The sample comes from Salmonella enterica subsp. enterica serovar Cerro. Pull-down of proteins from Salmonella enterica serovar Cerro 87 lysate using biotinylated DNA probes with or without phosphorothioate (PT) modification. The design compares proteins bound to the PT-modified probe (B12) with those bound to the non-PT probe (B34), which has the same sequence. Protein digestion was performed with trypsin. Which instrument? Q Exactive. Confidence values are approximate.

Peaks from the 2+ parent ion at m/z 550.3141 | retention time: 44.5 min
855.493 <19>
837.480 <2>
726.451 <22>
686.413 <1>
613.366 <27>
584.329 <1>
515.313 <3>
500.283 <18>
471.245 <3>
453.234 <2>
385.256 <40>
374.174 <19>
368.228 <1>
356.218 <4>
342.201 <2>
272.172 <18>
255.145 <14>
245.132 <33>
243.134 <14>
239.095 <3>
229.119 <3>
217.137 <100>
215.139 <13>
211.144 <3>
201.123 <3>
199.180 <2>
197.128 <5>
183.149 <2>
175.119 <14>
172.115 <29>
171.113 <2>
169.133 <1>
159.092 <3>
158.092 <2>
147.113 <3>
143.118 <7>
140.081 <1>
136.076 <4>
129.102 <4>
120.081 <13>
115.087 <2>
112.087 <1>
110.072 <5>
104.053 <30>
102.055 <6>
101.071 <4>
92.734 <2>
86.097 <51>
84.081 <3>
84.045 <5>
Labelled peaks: 147.113 (y1 +K), 500.283 (y5), 613.366 (y6 +I), 726.451 (y7 +I), 855.493 (y8 +E), 245.132 (b2 +ML), 374.174 (b3 +E), 129.102 (y1-H2O), 837.480 (y8-H2O), 217.137 (a2), 183.149 (IP-CO internal), 211.144 (IP internal), 215.139 (LE-CO internal), 243.134 (LE internal), 356.218 (LEI internal), 84.045 (imm. E-H2O), 84.081 (imm. K-NH3), 86.097 (imm. L/I), 101.071 (imm. Q), 102.055 (imm. E), 104.053 (imm. M)
Sequence: MLEIIPAQGK
Match probability: 99%
Competing matches: -
Elemental formula: C49H86N12O14S
Calculated mass: 1098.6107 Da
Protein match: Uncharacterized protein (STY3659, Q8Z374)
Taxon: Salmonella typhi
Neutral mass: 1098.614 Da